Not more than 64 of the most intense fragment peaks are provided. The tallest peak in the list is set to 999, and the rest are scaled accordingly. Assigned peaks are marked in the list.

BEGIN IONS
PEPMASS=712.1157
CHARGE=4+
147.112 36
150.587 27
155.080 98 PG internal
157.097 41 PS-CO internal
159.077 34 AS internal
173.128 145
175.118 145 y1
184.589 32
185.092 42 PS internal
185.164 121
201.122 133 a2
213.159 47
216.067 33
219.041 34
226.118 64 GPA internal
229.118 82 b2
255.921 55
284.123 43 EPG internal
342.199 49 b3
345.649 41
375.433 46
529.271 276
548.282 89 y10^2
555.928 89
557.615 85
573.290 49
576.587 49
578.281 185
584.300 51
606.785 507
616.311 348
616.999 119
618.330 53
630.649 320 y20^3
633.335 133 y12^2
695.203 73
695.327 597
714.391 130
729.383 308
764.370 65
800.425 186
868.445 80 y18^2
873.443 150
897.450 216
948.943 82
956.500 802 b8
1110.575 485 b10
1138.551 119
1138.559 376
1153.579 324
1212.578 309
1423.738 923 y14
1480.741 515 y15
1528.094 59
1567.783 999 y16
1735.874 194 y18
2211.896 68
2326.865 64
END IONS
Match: VELLRDTEPGPASGGTLGPSGEEAPRPR
ID confidence: 90%
Formula: C120H197N37O43
Calculated monoisotopic mass: 2844.4366 Da
Precursor error: -1.0 ppm
Share of listed intensity explained: 49%
Cleavages seen: 10 of 27
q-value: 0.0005
From protein: Protein MTSS 2 (MTSS2, Q765P7)
Taxon: Homo sapiens
Observed mass: 2844.434 Da
Stretches of unproven order: V1-E2, L4-E8, P9-G10, P11-A12, G15-T16, L17-G18, P19-P27

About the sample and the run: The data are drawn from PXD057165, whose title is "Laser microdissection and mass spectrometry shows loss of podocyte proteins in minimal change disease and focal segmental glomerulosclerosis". Sample organism: Homo sapiens. Digest: trypsin. Spectrometer: Q Exactive.